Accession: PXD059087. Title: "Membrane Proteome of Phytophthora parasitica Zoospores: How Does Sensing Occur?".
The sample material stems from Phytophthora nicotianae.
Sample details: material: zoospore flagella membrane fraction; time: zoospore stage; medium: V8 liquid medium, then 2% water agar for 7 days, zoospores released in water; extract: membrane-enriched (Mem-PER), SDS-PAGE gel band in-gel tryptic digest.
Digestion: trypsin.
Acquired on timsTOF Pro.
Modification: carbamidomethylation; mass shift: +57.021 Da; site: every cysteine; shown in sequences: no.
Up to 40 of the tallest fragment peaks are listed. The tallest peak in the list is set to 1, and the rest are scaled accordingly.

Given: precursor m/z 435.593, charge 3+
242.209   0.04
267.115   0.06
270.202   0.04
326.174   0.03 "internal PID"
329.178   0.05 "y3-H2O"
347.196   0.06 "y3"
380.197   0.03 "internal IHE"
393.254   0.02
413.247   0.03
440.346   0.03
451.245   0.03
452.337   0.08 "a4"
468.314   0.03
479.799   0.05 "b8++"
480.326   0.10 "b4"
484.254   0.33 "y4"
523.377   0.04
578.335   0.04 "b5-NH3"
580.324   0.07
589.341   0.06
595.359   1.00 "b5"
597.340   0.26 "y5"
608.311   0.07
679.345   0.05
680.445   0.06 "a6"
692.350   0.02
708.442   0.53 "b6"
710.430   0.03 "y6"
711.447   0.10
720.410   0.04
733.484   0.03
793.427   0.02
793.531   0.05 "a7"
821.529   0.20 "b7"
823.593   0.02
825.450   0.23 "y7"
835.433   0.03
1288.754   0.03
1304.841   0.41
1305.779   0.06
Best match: RIPIDLIHEAK
Confidence: almost certain, 99%
Modified residues: none
Chemical formula: C59H101N17O16
Backbone bonds with an ion: 5 of 10
Neutral mass: 1303.757 Da
Residues whose order the peaks leave open: R1-I4, E9-K11